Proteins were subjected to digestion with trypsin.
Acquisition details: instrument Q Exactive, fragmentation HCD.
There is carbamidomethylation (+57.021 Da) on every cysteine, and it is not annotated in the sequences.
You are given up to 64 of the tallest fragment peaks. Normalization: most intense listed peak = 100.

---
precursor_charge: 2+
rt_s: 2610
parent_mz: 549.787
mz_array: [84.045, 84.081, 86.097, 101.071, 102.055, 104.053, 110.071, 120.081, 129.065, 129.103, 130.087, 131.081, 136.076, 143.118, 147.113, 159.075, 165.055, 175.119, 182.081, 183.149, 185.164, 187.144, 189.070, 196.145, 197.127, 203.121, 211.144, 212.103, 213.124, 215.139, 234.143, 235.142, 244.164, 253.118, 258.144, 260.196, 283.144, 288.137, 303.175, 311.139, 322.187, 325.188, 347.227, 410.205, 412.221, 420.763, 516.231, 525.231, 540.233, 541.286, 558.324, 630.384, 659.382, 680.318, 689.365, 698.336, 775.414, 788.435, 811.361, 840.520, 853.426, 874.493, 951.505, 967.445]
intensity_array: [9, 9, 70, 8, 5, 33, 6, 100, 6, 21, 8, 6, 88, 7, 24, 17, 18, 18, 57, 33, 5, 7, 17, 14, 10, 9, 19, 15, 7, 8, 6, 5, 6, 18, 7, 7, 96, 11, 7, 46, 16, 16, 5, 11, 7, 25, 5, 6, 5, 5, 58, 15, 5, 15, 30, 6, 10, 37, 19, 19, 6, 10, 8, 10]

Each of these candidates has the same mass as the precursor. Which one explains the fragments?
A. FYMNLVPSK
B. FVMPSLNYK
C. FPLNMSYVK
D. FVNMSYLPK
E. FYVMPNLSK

E fits best. Totals of matched b and y ions: 5 for A, 2 for B, 2 for C, 3 for D and 9 for E.

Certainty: 99%
Fragment matches: {"y1": 147.113, "y2": 234.143, "y3": 347.227, "y5": 558.324, "y6": 689.365, "y7": 788.435, "y8": 951.505, "b2": 311.139, "b3": 410.205, "y1-H2O": 129.103, "y1-NH3": 130.087, "a2": 283.144, "internal PN": 212.103, "internal PNL": 325.188, "internal PNLS": 412.221, "imm. K-NH3": 84.081, "imm. L/I": 86.097, "imm. M": 104.053, "imm. F": 120.081, "imm. Y": 136.076}